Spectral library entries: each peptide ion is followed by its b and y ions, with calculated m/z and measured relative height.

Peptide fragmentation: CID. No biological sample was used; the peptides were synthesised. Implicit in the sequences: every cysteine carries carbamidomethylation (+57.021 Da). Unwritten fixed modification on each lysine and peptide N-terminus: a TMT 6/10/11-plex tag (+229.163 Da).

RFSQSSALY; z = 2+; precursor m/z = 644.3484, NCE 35
295.165/5 [y2]
366.202/2 [y3]
374.719/3 [b4++]
386.271/3 [b1]
418.235/3 [b5++]
453.234/5 [y4]
461.751/24 [b6++]
497.269/69 [b7++]
533.340/1 [b2]
540.266/28 [y5]
553.811/100 [b8++]
620.372/4 [b3]
748.430/4 [b4]
835.462/2 [b5]
922.494/3 [b6]
993.531/25 [b7]
1106.616/9 [b8]

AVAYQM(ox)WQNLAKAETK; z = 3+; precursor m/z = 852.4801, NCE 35
400.276/33 [b2]
471.313/33 [b3]
477.323/33 [y2]
606.366/33 [y3]
634.376/33 [b4]
666.916/33 [y8++]
677.403/67 [y4]
762.435/33 [b5]
823.985/100 [y10++]
940.019/67 [b12++]
1034.661/33 [y5]
1040.058/33 [b14++]
1078.582/33 [y14++]
1105.698/33 [y6]

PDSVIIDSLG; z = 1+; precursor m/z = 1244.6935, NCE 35
442.250/13 [b2]
529.282/5 [b3]
628.350/18 [b4]
741.434/28 [b5]
854.518/24 [b6]
969.545/75 [b7]
1056.578/42 [b8]
1169.661/100 [b9]

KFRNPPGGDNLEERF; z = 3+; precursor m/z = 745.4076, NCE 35
322.187/7 [y2]
445.802/10 [b3++]
451.230/28 [y3]
502.824/20 [b4++]
551.350/1 [b5++]
567.265/1 [y10++]
580.273/4 [y4]
587.428/6 [b1]
615.791/4 [y11++]
628.387/4 [b7++]
656.898/6 [b8++]
672.813/3 [y12++]
693.357/10 [y5]
714.412/100 [b9++]
734.497/3 [b2]
750.863/1 [y13++]
771.433/20 [b10++]
807.400/38 [y6]
824.397/3 [y14++]
827.975/16 [b11++]
890.598/1 [b3]
892.496/94 [b12++]
957.018/19 [b13++]
1004.641/7 [b4]
1036.469/3 [y9]
1133.522/4 [y10]
1230.575/20 [y11]
1344.618/3 [y12]